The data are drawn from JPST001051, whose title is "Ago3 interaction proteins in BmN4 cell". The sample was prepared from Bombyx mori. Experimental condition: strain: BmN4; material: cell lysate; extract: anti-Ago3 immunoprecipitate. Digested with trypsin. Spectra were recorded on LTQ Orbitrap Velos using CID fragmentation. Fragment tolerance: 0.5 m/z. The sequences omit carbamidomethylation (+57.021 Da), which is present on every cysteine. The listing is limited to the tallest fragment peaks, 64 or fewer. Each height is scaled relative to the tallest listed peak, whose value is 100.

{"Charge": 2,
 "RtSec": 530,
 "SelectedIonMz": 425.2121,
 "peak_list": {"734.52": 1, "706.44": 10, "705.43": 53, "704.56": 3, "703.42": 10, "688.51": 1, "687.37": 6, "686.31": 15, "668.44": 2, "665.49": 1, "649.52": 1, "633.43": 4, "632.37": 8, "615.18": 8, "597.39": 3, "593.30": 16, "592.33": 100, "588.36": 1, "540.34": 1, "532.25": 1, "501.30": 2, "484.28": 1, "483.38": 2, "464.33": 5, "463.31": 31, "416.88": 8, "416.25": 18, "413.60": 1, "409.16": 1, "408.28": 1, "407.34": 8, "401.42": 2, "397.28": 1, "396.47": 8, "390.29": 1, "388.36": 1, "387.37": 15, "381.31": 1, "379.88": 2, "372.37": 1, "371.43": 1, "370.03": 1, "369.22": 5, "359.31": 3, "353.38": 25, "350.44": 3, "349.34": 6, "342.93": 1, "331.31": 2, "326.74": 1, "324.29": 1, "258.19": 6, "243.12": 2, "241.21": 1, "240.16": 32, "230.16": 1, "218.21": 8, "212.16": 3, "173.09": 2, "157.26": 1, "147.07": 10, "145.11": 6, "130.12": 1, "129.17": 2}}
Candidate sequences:
* GSIENMAK | firm
Chemical formula: C34H60N10O13S
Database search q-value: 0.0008
Neutral mass: 848.410 Da
Order not shown by the fragments: G1-S2
Fragment ions:
145.11,b2+
147.07,y1+
218.21,y2+
240.16,b3-H2O+
258.19,b3+
349.34,y3+
353.38,y6++
359.31,a4+
369.22,b4-H2O+
370.03,b4-H2O+ 13C
387.37,b4+
388.36,b4+ 13C
416.25,parent-H2O++
463.31,y4+
464.33,y4+ 13C
483.38,b5-H2O+
501.30,b5+
592.33,y5+
593.30,y5+ 13C
632.37,b6+
633.43,b6+ 13C
686.31,b7-NH3+
703.42,b7+
704.56,b7+ 13C
705.43,y6+
706.44,y6+ 13C